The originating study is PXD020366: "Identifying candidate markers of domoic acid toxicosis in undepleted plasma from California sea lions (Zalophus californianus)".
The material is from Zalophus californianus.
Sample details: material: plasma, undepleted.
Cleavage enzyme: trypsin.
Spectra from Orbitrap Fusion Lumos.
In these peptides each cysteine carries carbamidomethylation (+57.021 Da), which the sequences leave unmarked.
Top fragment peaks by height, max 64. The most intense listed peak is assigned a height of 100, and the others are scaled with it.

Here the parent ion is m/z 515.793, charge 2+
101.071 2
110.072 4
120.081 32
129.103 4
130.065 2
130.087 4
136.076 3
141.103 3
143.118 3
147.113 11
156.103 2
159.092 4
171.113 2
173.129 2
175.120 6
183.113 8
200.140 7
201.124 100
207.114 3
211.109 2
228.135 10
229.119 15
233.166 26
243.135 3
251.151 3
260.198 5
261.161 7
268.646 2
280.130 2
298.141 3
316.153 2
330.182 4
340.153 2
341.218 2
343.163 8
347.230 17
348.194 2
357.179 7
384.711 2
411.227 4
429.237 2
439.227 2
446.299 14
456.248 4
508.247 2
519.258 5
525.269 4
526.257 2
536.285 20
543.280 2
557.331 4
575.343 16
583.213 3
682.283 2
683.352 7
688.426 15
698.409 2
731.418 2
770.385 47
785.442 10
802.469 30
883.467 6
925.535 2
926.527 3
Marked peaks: a2 = 201.124, y7 = 802.469, y3 = 347.230, y5 = 575.343, b2 = 229.119, y6 = 688.426, y4 = 446.299, y1 = 147.113, int(LN) = 228.135, y7-NH3 = 785.442, b3 = 343.163, int(LN-CO) = 200.140, int(NLE) = 357.179, y2 = 260.198, y1-H2O = 129.103, b4 = 456.248, y5-H2O = 557.331, y1-NH3 = 130.087, int(LE) = 243.135, int(EVS-H2O) = 298.141, b2-H2O = 211.109, int(EVS) = 316.153, int(LEVS) = 429.237, int(LNL) = 341.218
Suggested sequence: DLNLEVSIK
Confidence: 99%
Modified residues: none
Elemental formula: C45H79N11O16
Calculated mass: 1029.5706 Da
Intensity explained: 55%
Bonds covered: 7 of 8
Protein: Complement C3 (C3, A0A6J2C6Z1)
Species: Zalophus californianus